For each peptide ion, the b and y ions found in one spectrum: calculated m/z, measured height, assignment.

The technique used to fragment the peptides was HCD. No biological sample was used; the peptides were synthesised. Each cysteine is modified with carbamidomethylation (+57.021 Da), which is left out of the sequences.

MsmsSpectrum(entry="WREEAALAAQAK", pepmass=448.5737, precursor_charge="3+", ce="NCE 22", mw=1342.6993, peak_mz=[147.113,218.150,244.645,301.140,301.187,336.659,336.706,343.188,346.208,372.177,417.246,428.719,464.238,472.230,488.283,579.317,601.367,672.310,672.404,743.347,856.431], intensity=[10,30,80,20,230,80,30,10,50,170,390,120,50,10,1000,20,340,220,50,720,130], label=["y1","y2","y5^2+","b4^2+","y6^2+","b5^2+","y7^2+","b2","y3","b6^2+","y4","b7^2+","b8^2+","b3","y5","y11^2+","y6","b5","y7","b6","b7"])

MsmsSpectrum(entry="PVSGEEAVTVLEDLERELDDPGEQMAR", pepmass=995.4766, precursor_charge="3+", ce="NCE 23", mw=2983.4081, peak_mz=[197.128,284.160,470.225,599.267,670.304,769.373,788.372,903.399,1008.471,1041.516,1058.005,1099.029,1108.529,1158.063,1193.581,1258.103,1351.135,1394.651], intensity=[667,250,250,167,167,250,1000,333,167,250,83,500,333,250,250,167,167,1000], label=["b2","b3","b5","b6","b7","b8","y7","y8","y17^2+","b19^2+","y18^2+","b20^2+","y19^2+","y20^2+","y21^2+","y22^2+","y24^2+","y25^2+"])

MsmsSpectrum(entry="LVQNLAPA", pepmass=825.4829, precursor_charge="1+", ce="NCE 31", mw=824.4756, peak_mz=[187.108,213.160,258.145,341.218,455.261,568.345,639.382], intensity=[400,190,110,650,870,1000,410], label=["y2","b2","y3","b3","b4","b5","b6"])

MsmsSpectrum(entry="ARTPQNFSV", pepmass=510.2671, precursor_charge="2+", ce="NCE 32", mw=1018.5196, peak_mz=[118.086,205.118,228.146,277.656,329.193,334.677,352.187,408.212,451.728,554.305,668.347,691.341,815.416,902.448], intensity=[180,510,80,60,140,150,30,150,80,510,1000,10,400,150], label=["y1","y2","b2","b5^2+","b3","b6^2+","y3","b7^2+","b8^2+","b5","b6","y6","b7","b8"])

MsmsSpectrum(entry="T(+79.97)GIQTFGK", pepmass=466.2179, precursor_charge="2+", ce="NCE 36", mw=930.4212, peak_mz=[147.113,204.134,290.658,347.200,351.203,352.127,452.250,580.309,693.393,750.414], intensity=[420,1000,10,30,940,30,900,940,160,640], label=["y1","y2","y5^2+","y6^2+","y3","b3","y4","y5","y6","y7"])

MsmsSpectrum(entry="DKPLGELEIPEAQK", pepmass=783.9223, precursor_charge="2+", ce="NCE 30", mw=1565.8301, peak_mz=[147.113,244.129,275.171,341.182,346.208,454.266,475.251,511.287,572.304,611.322,640.330,662.361,685.388,726.409,753.414,814.430,882.457,927.515,995.541,1056.557,1113.579,1221.636,1226.663,1292.673,1323.715,1420.732], intensity=[110,160,80,30,170,50,20,40,960,20,80,1000,200,120,90,170,70,180,170,70,380,30,100,30,250,10], label=["y1","b2","y2","b3","y3","b4","y4","b5","y5","b11^2+","b6","y12^2+","y6","y13^2+","b7","y7","b8","y8","b9","y9","y10","b11","y11","b12","y12","b13"])